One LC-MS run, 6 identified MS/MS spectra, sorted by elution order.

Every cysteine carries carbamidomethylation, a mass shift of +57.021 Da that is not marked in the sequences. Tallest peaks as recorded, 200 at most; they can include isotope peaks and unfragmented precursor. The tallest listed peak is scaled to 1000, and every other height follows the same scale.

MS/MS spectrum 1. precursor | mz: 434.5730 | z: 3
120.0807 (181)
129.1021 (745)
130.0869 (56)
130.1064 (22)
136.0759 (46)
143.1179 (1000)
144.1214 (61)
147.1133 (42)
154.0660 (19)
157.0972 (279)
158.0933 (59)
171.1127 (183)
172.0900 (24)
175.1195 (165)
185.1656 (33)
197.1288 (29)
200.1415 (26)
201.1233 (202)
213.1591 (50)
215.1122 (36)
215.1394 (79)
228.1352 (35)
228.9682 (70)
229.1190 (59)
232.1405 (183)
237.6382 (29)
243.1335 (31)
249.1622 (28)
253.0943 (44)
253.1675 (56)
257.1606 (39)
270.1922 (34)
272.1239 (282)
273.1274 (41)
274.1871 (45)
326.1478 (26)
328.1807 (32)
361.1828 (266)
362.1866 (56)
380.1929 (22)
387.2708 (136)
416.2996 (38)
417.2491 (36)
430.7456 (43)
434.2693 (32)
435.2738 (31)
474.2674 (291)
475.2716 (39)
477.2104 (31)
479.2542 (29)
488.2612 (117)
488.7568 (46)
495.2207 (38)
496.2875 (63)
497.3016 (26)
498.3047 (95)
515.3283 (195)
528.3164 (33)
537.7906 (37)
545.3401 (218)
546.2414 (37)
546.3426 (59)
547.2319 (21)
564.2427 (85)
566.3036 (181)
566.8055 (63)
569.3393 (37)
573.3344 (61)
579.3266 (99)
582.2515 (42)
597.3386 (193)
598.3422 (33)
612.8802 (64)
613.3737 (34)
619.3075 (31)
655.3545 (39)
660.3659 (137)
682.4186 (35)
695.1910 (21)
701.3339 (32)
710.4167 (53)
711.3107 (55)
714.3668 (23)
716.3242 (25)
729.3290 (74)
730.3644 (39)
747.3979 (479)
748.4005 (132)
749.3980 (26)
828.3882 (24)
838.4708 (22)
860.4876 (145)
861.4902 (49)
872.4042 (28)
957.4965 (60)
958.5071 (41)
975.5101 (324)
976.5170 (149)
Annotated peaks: 147.11 y1 +K, 416.30 y3 +RL, 545.34 y4 +E, 660.37 y5 +D, 747.40 y6 +S, 860.49 y7 +L, 430.75 y7++, 975.51 y8 +D, 488.26 y8++, 537.79 y9++ +V, 566.30 y10++ +G, 171.11 b2 +AV, 228.14 b3 +G, 129.10 y1-H2O, 130.09 y1-NH3, 528.32 y4-NH3, 730.36 y6-NH3, 957.50 y8-H2O, 479.25 y8-H2O++, 143.12 a2, 200.14 a3, 272.12 internal-GVD, 130.11 y1-H2O M+1, 144.12 a2 M+1, 273.13 internal-GVD M+1, 546.34 y4 M+1, 566.81 y10++ M+1, 748.40 y6 M+1, 749.40 y6 M+2, 861.49 y7 M+1, 958.51 y8-H2O M+1, 976.52 y8 M+1
Peptide matches:
- AVGVDLSDERLK 99%
Mass error: -1.2 ppm | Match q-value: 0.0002 | Measured neutral mass: 1300.697 Da

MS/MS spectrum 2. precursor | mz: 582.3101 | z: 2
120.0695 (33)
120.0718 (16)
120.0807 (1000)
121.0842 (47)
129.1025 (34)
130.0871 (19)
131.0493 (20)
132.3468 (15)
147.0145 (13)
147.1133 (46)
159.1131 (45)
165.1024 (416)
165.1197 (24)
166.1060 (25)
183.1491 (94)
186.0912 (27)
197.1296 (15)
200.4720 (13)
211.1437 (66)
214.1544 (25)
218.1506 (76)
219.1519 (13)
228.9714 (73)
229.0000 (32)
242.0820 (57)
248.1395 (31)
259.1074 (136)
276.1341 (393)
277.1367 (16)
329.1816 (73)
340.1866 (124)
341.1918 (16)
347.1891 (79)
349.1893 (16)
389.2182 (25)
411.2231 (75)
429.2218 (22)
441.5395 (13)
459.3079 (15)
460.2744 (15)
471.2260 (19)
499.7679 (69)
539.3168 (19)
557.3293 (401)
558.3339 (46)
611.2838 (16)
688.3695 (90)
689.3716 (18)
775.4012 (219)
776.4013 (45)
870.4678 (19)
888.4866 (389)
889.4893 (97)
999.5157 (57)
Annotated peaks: 147.11 y1 +K, 218.15 y2 +A, 347.19 y3 +E, 460.27 y4 +I, 557.33 y5 +P, 688.37 y6 +M, 775.40 y7 +S, 888.49 y8 +L, 276.13 b2 +FQ, 389.22 b3 +L, 129.10 y1-H2O, 130.09 y1-NH3, 329.18 y3-H2O, 539.32 y5-H2O, 870.47 y8-H2O, 499.77 y9-H2O++, 259.11 b2-NH3, 248.14 a2, 183.15 internal-PI-CO, 211.14 internal-PI, 340.19 internal-PIE, 411.22 internal-PIEA, 471.23 internal-MPIE, 120.08 F immonium, 121.08 F immonium M+1, 219.15 y2 M+1, 277.14 b2 M+1, 341.19 internal-PIE M+1, 558.33 y5 M+1, 689.37 y6 M+1, 776.40 y7 M+1, 889.49 y8 M+1
Peptide matches:
- FQLSMPIEAK 99%
Mass error: +0.0 ppm | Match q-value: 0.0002 | Measured neutral mass: 1162.606 Da

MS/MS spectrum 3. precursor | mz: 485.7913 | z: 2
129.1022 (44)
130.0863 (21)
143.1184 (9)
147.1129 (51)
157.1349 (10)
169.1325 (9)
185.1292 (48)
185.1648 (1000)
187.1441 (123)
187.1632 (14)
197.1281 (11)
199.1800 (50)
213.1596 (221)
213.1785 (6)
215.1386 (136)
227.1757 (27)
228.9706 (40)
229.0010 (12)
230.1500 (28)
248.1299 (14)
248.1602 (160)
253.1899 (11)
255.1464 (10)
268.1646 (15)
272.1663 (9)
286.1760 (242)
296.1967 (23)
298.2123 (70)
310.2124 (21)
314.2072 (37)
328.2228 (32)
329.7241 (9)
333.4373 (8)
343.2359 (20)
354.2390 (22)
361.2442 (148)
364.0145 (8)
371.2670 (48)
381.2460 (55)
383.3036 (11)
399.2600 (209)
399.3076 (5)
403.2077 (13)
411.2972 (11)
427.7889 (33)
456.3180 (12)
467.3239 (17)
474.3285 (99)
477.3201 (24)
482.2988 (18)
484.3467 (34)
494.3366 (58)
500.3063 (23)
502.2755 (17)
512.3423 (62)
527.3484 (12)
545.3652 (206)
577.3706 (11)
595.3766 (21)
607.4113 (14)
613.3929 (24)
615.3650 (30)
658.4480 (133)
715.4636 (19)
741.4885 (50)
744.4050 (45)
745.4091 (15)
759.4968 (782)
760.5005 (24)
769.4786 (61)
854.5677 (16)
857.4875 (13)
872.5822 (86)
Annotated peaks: 272.17 y2 +PR, 403.21 y3 +M, 502.28 y4 +V, 615.37 y5 +L, 744.41 y6 +E, 857.49 y7 +L, 227.18 b2 +LL, 255.15 y2-NH3, 199.18 a2, 328.22 a3, 745.41 y6 M+1
Peptide matches:
- LLELVMPR 90%
Mass error: -0.1 ppm | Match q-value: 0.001 | Measured neutral mass: 969.568 Da

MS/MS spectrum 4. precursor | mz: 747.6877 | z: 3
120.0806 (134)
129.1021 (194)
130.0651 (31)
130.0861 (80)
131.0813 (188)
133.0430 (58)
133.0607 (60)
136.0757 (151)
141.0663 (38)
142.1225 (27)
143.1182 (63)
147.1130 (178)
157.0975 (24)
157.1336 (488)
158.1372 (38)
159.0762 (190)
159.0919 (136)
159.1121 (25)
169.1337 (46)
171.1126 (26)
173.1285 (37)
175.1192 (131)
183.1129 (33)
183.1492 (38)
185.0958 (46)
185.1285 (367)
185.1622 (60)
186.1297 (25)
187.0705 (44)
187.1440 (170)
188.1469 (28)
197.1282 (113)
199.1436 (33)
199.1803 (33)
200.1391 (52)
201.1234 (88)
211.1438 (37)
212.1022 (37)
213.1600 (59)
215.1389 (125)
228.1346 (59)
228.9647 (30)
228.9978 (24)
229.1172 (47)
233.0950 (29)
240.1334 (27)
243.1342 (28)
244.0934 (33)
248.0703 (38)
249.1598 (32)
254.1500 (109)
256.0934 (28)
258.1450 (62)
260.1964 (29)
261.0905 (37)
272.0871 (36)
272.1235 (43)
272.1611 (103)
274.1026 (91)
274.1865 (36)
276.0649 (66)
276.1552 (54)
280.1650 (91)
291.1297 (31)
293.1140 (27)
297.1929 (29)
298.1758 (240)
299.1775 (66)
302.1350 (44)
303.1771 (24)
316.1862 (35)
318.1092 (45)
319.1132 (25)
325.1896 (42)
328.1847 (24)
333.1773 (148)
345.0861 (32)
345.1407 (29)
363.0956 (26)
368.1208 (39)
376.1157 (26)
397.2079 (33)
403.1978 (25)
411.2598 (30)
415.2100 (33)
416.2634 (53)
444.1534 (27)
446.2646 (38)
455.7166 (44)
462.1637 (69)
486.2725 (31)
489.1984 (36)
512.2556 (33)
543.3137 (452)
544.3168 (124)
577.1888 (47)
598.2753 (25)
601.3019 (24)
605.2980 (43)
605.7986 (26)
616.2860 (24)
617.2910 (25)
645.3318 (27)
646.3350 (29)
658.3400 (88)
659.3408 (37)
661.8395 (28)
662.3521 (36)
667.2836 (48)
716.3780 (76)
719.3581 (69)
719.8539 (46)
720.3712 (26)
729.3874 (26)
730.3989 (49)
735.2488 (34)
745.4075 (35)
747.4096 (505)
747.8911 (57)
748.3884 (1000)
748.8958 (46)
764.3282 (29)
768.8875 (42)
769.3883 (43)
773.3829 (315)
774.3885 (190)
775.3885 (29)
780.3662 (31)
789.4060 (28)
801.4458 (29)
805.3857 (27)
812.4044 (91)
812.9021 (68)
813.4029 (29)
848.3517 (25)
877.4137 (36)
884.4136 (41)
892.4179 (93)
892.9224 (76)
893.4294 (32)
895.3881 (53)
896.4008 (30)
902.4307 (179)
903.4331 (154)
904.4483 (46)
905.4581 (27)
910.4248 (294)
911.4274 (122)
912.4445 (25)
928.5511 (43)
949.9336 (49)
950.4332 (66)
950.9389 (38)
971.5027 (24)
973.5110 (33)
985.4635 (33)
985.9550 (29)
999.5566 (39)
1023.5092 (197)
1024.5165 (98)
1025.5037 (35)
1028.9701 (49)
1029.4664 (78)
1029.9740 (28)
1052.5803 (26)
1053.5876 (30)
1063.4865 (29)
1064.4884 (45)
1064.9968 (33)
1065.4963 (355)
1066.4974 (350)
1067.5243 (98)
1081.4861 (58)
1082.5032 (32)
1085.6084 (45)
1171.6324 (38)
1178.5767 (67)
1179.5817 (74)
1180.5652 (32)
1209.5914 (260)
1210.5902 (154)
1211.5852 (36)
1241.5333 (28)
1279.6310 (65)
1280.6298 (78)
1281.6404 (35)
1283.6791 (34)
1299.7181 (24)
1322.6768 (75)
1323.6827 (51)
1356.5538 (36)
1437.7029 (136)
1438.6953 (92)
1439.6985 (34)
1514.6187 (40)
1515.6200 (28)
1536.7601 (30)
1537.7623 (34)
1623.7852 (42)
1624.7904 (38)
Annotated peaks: 147.11 y1 +K, 276.16 y2 +E, 333.18 y3 +G, 446.26 y4 +L, 543.31 y5 +P, 658.34 y6 +D, 910.42 y8 +HD, 455.72 y8++, 1023.51 y9 +L, 512.26 y9++, 1209.59 y10 +W, 605.30 y10++, 1322.68 y11 +I, 661.84 y11++, 1437.70 y12 +D, 719.36 y12++, 1536.76 y13 +V, 768.89 y13++, 812.40 y14++ +S, 892.42 y15++ +C, 949.93 y16++ +D, 1028.97 y18++ +SA, 1064.49 y19++ +A, 185.13 b2 +LA, 272.16 b3 +S, 129.10 y1-H2O, 130.09 y1-NH3, 258.15 y2-H2O, 254.15 b3-H2O, 325.19 b4-H2O, 157.13 a2, 131.08 internal-AS-CO, 141.07 internal-AS-H2O, 143.12 internal-LG-CO, 159.08 internal-AS, 171.11 internal-LG, 183.15 internal-PL-CO, 187.07 internal-AD, 201.12 internal-DI-CO, 211.14 internal-PL, 229.12 internal-DI, 248.07 internal-CS, 256.09 internal-SAD-H2O, 274.10 internal-SAD, 276.06 internal-DC, 302.14 internal-SVD, 328.18 internal-VDI, 345.09 internal-DCS-H2O, 345.14 internal-ASAD, 363.10 internal-DCS, 368.12 internal-HDD, 397.21 internal-PLGE, 462.16 internal-DCSV, 133.04 C(cam) immonium, 159.09 W immonium, 158.14 a2 M+1, 186.13 b2 M+1, 544.32 y5 M+1, 605.80 y10++ M+1, 659.34 y6 M+1, 719.85 y12++ M+1, 769.39 y13++ M+1, 812.90 y14++ M+1, 813.40 y14++ M+2, 892.92 y15++ M+1, 893.43 y15++ M+2, 911.43 y8 M+1, 950.43 y16++ M+1, 950.94 y16++ M+2, 1024.52 y9 M+1, 1029.47 y18++ M+1, 1029.97 y18++ M+2, 1065.00 y19++ M+1, 1210.59 y10 M+1, 1211.59 y10 M+2, 1323.68 y11 M+1, 1438.70 y12 M+1, 1439.70 y12 M+2, 1537.76 y13 M+1
Peptide matches:
- LASADCSVDIWLHDDPLGEK 99%
Mass error: -0.3 ppm | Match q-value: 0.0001 | Measured neutral mass: 2240.041 Da

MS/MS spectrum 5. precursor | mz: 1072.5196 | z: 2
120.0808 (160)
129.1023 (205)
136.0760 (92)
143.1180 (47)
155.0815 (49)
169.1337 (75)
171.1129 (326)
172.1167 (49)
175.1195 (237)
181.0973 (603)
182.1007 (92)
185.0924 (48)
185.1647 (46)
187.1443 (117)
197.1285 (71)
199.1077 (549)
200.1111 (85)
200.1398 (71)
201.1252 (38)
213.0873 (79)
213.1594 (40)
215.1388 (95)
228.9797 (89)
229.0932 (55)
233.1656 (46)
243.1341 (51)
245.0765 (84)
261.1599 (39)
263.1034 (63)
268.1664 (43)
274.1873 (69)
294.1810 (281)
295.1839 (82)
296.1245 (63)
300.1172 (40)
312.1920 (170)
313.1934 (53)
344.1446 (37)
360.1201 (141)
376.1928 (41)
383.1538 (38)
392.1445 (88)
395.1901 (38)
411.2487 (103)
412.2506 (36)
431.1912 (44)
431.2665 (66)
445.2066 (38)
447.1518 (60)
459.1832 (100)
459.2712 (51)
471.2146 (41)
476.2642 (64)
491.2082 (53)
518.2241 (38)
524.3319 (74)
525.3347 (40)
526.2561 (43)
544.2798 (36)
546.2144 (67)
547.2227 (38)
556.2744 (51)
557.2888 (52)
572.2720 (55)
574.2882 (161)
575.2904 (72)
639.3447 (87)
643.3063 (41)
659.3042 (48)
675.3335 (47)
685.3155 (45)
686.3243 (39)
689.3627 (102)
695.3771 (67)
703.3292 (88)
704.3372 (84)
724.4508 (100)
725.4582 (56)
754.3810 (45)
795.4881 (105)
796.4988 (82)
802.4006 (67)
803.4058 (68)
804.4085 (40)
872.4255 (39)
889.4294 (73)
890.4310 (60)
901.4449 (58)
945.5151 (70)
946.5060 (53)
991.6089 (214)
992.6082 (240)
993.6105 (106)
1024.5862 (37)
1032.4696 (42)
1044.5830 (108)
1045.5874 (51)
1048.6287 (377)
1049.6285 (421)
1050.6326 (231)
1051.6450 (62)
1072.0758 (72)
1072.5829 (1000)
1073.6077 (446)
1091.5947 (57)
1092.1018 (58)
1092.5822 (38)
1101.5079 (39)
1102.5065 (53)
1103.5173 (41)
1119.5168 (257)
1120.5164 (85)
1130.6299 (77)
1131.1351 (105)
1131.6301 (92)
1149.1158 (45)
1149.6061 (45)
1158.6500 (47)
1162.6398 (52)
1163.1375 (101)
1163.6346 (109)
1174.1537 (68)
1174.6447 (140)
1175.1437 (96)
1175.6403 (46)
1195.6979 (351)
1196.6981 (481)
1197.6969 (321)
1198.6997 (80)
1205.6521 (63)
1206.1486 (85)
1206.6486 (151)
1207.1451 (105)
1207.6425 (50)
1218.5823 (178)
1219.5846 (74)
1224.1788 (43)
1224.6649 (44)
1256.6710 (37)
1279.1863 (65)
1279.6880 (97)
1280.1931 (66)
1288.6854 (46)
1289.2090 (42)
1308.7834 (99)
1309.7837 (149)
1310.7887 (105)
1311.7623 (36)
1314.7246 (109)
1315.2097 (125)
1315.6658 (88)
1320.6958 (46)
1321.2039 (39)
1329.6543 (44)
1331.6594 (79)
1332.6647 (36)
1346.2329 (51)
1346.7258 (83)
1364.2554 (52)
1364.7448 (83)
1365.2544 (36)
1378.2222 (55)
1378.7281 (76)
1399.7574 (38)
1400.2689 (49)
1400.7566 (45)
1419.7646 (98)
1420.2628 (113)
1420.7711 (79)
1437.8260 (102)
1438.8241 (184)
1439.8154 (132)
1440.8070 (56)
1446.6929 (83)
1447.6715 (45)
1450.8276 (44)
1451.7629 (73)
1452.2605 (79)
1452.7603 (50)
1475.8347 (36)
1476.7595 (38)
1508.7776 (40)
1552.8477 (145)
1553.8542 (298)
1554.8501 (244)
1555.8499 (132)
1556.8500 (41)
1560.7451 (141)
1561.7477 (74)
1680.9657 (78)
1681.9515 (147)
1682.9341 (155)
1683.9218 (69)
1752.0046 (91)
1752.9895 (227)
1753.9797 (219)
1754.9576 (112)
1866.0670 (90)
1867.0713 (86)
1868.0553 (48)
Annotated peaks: 175.12 y1 +R, 526.26 y4 +SYT, 639.34 y5 +I, 754.38 y6 +D, 901.44 y7 +F, 1032.47 y8 +M, 1119.52 y9 +S, 1218.58 y10 +V, 1331.66 y11 +I, 1446.69 y12 +D, 1560.75 y13 +N, 243.13 b2 +IE, 471.21 b4 +NN, 1101.51 y9-H2O, 215.14 a2, 120.08 F immonium, 136.08 Y immonium, 1102.51 y9-H2O M+1, 1103.52 y9-H2O M+2, 1120.52 y9 M+1, 1219.58 y10 M+1, 1332.66 y11 M+1, 1561.75 y13 M+1
Peptide matches:
- IENNLNDIVSMFDISYTR 90%
Mass error: -0.4 ppm | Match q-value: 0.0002 | Measured neutral mass: 2143.025 Da

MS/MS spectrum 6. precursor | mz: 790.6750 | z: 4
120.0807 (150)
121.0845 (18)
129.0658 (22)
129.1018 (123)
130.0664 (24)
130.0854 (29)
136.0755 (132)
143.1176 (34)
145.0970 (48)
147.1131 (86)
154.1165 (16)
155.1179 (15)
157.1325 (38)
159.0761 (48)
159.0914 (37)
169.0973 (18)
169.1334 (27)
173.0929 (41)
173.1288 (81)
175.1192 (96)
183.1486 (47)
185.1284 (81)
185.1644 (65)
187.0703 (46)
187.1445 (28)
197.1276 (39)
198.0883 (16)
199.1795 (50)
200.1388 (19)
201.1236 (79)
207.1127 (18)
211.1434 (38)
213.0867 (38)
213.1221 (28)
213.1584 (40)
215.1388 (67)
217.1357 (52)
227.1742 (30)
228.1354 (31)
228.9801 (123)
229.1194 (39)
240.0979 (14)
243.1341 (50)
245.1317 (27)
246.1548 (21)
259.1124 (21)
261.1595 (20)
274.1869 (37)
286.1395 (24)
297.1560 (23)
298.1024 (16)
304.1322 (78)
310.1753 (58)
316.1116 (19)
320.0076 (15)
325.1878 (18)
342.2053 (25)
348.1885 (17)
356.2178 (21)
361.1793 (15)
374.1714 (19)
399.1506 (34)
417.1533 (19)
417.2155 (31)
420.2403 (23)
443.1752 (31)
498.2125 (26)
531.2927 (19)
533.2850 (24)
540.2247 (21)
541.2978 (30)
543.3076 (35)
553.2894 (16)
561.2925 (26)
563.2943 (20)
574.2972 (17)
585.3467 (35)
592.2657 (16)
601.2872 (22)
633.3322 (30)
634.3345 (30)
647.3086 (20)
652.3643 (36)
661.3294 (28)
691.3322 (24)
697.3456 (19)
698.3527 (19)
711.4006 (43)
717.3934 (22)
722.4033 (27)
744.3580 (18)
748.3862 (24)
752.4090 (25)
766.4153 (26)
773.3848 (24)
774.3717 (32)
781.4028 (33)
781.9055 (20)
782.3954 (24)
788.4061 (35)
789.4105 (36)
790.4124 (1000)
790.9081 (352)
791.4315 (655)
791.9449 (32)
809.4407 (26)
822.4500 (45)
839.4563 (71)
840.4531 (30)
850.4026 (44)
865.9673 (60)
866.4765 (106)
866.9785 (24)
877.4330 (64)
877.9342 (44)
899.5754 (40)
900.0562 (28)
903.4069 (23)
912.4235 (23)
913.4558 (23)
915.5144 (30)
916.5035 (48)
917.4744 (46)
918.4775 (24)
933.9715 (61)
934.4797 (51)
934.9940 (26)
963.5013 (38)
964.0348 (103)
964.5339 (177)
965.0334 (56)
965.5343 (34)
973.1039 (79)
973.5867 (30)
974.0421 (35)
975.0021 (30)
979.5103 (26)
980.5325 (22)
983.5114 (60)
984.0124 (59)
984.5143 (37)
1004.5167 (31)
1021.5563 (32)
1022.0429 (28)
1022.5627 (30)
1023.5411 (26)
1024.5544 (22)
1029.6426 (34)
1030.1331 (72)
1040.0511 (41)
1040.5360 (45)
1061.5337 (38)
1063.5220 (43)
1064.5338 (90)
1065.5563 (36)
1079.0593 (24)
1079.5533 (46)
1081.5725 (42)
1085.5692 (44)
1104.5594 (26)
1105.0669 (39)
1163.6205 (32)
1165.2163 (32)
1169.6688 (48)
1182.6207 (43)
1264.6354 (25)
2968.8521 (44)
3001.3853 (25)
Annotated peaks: 147.11 y1 +K, 310.18 y2 +Y, 752.41 y6, 633.33 y10++, 877.43 y14++, 933.97 y15++ +L, 983.51 y16++ +V, 1040.05 y17++ +I, 1104.56 y18++ +E, 173.09 b2 +TA, 543.31 b5 +KIE, 711.40 b7 +PA, 839.46 b8 +Q, 420.24 b8++, 1081.57 b10 +LE, 541.30 b10++, 129.10 y1-H2O, 130.09 y1-NH3, 975.00 y16-NH3++, 822.45 b8-NH3, 1061.53 b19-NH3++, 145.10 a2, 297.16 internal-PAQ, 356.22 internal-LEI, 374.17 internal-MLE, 652.36 internal-PAQLEI, 136.08 Y immonium, 840.45 b8 M+1, 877.93 y14++ M+1, 934.48 y15++ M+1, 984.01 y16++ M+1, 984.51 y16++ M+2, 1105.07 y18++ M+1
Peptide matches:
- TAKIEPAQLEIVLDMLEDELRDITIYK 90%
Mass error: -2.4 ppm | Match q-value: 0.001 | Measured neutral mass: 3158.671 Da

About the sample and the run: Sample details: organism: Metallosphaera javensis; material: whole cells; treatment: none (host monoculture). The proteins had been digested by trypsin. MS/MS on Orbitrap Exploris 480, fragmentation by HCD.